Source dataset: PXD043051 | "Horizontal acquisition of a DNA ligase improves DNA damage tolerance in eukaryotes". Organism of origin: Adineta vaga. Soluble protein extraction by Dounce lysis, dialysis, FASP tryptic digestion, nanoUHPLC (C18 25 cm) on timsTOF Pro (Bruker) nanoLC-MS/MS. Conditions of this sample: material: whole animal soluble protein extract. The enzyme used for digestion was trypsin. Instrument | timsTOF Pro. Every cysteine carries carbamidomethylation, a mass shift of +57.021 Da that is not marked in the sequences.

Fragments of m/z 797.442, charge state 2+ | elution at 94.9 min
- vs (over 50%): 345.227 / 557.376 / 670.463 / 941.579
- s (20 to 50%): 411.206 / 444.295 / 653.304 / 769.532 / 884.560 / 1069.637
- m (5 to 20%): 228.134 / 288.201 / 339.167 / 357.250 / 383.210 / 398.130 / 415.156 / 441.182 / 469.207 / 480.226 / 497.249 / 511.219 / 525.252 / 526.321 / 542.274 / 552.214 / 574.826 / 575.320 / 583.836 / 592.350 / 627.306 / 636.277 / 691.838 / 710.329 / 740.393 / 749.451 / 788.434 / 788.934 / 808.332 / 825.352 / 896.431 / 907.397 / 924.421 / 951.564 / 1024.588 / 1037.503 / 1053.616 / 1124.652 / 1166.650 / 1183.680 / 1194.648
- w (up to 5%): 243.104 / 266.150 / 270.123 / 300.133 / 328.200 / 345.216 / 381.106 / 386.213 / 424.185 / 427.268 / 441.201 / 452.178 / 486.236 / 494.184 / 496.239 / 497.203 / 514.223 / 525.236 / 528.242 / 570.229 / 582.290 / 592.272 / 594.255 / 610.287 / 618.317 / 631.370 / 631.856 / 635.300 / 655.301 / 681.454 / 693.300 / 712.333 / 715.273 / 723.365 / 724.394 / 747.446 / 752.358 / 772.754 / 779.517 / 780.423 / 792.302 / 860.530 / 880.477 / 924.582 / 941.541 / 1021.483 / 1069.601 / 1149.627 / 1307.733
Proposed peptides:
- [Gln->pyro-Glu]-QWINQGDVILVGLR (confidence 99%)
Chemical formula: C73H116N20O20; Explained intensity: 74%; Neutral mass: 1592.869 Da
Explained peaks: 228.134 int IN | 270.123 a2 | 288.201 y2 | 300.133 int NQG | 328.200 y3-NH3 | 345.227 y3 | 383.210 a3 | 411.206 b3 | 415.156 int NQGD | 427.268 y4-NH3 | 444.295 y4 | 497.249 a4 | 525.252 b4 | 526.321 y10-H2O++ | 542.274 int WINQ | 557.376 y5 | 583.836 y11-NH3++ | 592.350 y11++ | 635.300 b5-H2O | 636.277 b5-NH3 | 653.304 b5 | 670.463 y6 | 693.300 b6-NH3 | 710.329 b6 | 769.532 y7 | 788.434 precursor-H2O++ | 788.934 precursor-NH3++ | 808.332 b7-NH3 | 825.352 b7 | 884.560 y8 | 896.431 a8 | 907.397 b8-NH3 | 924.421 b8 | 941.579 y9 | 1037.503 b9 | 1069.637 y10 | 1166.650 y11-NH3 | 1183.680 y11